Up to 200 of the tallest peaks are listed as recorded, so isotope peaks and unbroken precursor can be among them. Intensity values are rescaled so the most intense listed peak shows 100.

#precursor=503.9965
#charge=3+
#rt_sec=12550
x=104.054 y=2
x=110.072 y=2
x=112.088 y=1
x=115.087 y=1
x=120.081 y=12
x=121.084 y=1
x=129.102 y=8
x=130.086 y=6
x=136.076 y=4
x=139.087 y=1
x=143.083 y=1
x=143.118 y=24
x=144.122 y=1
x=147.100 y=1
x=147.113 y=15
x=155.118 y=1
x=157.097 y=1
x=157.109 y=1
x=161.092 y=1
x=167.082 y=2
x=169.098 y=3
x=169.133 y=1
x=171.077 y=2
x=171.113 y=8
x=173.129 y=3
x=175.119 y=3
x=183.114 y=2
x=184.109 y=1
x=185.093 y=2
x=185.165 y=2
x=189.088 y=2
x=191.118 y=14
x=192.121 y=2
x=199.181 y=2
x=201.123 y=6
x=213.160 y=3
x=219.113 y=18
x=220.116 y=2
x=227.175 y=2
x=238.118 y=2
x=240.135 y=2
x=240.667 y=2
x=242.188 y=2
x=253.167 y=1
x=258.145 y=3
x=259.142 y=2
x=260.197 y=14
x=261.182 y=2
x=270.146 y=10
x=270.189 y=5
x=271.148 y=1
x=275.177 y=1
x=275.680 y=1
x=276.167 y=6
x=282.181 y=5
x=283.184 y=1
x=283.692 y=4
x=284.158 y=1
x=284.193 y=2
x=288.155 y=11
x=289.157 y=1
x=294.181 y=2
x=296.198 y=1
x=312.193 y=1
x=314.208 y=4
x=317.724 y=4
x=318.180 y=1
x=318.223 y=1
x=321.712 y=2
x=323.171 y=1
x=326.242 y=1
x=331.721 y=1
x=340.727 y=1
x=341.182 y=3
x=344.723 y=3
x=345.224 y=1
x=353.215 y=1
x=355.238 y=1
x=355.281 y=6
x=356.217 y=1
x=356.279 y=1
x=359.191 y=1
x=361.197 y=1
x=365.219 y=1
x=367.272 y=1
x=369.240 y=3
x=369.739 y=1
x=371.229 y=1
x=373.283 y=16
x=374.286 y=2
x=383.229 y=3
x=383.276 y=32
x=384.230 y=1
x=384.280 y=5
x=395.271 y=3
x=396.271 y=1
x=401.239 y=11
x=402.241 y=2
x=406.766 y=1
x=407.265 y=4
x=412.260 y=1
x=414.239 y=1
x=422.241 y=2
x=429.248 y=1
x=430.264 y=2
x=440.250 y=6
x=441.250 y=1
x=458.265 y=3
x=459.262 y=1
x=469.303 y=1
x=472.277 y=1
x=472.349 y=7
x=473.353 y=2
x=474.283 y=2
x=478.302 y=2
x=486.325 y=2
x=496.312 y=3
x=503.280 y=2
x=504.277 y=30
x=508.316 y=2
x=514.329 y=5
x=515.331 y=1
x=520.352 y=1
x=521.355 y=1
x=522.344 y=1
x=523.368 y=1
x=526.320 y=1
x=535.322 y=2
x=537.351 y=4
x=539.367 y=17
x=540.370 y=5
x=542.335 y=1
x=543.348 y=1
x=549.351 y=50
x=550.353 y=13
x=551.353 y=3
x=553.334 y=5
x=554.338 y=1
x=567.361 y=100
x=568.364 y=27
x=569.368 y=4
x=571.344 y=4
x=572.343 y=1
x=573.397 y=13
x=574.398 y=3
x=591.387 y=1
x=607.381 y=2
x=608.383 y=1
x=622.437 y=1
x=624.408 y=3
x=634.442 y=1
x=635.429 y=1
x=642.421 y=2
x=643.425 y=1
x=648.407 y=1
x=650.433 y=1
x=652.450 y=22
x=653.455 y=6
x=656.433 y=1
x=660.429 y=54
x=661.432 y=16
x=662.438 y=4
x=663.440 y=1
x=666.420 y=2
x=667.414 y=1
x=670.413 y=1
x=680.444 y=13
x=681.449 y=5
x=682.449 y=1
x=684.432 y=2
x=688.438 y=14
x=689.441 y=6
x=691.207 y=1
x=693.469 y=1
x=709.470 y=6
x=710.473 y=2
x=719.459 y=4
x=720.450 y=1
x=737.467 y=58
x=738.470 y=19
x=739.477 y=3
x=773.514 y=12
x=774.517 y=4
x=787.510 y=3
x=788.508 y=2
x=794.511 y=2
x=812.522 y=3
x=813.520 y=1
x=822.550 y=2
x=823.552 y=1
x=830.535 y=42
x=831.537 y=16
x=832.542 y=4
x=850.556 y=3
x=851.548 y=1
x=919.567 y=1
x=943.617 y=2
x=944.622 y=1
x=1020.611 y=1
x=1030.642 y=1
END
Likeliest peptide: RLLPSIGLSTVLLK [almost certain, 99%]
PTMs: none; Precursor mass error: +1.5 ppm; Matched intensity: 75%; Bonds covered: 12 of 13; Protein match: Sterile alpha motif domain-containing protein 9 (SAMD9, Q5K651); Taxon: Homo sapiens; Measured neutral mass: 1508.968 Da
Matched peaks: 147.113 y1, 260.197 y2, 373.283 y3, 472.349 y4, 573.397 y5, 660.429 y6, 773.514 y7, 830.535 y8, 943.617 y9, 1030.642 y10, 270.189 b2, 383.276 b3, 240.667 b4++, 567.361 b5, 680.444 b6, 340.727 b6++, 737.467 b7, 369.240 b7++, 850.556 b8, 129.102 y1-H2O, 130.086 y1-NH3, 242.188 y2-H2O, 642.421 y6-H2O, 321.712 y6-H2O++, 812.522 y8-H2O, 406.766 y8-H2O++, 253.167 b2-NH3, 549.351 b5-H2O, 275.177 b5-H2O++, 331.721 b6-H2O++, 719.459 b7-H2O, 919.567 b9-H2O, 1020.611 b10-H2O, 355.281 a3, 539.367 a5, 652.450 a6, 709.470 a7, 822.550 a8, 143.118 internal-IG-CO, 157.097 internal-PS-CO, 161.092 internal-ST-CO, 167.082 internal-PS-H2O, 171.077 internal-ST-H2O, 171.113 internal-IG, 173.129 internal-SI-CO, 183.114 internal-SI-H2O, 185.093 internal-PS, 185.165 internal-VL-CO, 189.088 internal-ST, 199.181 internal-LL-CO, 201.123 internal-SI, 213.160 internal-VL, 227.175 internal-LL, 240.135 internal-SIG-H2O, 258.145 internal-SIG, 270.146 internal-STV-H2O, 288.155 internal-STV, 296.198 internal-TVL-H2O, 314.208 internal-TVL, 326.242 internal-VLL, 359.191 internal-GLST, 371.229 internal-SIGL, 401.239 internal-LSTV, 112.088 R-NH3 immonium, 144.122 internal-IG-CO iso1, 271.148 internal-STV-H2O iso1, 289.157 internal-STV iso1, 369.739 b7++ iso1, 374.286 y3 iso1, 384.280 b3 iso1, 402.241 internal-LSTV iso1, 473.353 y4 iso1, 540.370 a5 iso1, 550.353 b5-H2O iso1, 551.353 b5-H2O iso2, 568.364 b5 iso1, 569.368 b5 iso2, 574.398 y5 iso1, 643.425 y6-H2O iso1, 653.455 a6 iso1, 661.432 y6 iso1, 662.438 y6 iso2, 663.440 y6 iso3, 681.449 b6 iso1, 682.449 b6 iso2, 710.473 a7 iso1, 738.470 b7 iso1, 739.477 b7 iso2, 774.517 y7 iso1, 813.520 y8-H2O iso1, 823.552 a8 iso1, 831.537 y8 iso1, 832.542 y8 iso2, 944.622 y9 iso1

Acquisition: The sample originates from Homo sapiens. Experimental condition: material: high-grade serous ovarian tumour tissue; clinical group: high-grade serous ovarian cancer. Proteins were subjected to digestion with trypsin. Peptide fragmentation: HCD.